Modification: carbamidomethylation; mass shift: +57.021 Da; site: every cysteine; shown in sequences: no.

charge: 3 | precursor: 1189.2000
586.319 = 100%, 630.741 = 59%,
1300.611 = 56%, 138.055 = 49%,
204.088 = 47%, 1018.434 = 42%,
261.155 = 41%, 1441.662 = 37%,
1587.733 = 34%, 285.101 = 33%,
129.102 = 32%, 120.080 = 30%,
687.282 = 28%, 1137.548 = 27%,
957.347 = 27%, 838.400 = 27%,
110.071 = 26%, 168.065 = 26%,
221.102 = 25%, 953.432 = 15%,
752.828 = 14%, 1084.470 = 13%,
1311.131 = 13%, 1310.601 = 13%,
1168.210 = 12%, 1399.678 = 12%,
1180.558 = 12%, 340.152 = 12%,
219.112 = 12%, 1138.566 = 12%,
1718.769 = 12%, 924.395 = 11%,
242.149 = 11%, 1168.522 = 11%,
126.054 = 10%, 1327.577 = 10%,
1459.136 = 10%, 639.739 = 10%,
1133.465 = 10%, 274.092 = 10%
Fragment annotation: y5 = 586.319, b11-18^2 = 630.741, y11 = 1300.611, b18^2 = 1018.434, y2 = 261.155, y26^2 = 1441.662, y14 = 1587.733, b2 = 285.101, y1-18 = 129.102, Imm-F = 120.080, b12-18^2 = 687.282, y10 = 1137.548, b8 = 957.347, y7 = 838.400, Imm-H = 110.071, b2-64 = 221.102, y8 = 953.432, b13^2 = 752.828, y12 = 1399.678, y15 = 1718.769, b16^2 = 924.395, b11^2 = 639.739
Assignment: HM(ox)HFDGTDYGTLLSQQMGMVYALDHDPVENK
Match probability: 0.99
Mods: oxidation on M2
Formula: C154H229N41O51S3
Precursor mass error: +0.9 ppm
Backbone bonds with an ion: 15 of 30
Protein: Pro-epidermal growth factor (EGF, P01133)
Protein's organism: Homo sapiens
Order taken from the database: H1-M2, H3-D5, G6-D8, Y9-T11, S14-Q16, A22-L23, H25-D26, P27-E29, N30-K31

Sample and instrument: Species sampled: Homo sapiens. The study characterises the normal human urinary proteome and endogenous peptidome as a reference for biomarker discovery. Urine from six healthy individuals was separated by ultrafiltration into a protein fraction and an endogenous peptide fraction, which were each fractionated and analysed by LC-MS/MS in duplicate injections. Sample conditions: material: urine; clinical group: healthy; extract: protein fraction (ultrafiltration retentate, digested); fraction: fraction 7-9; method: LC-MS/MS, Q Exactive. Fragment ions were generated by HCD.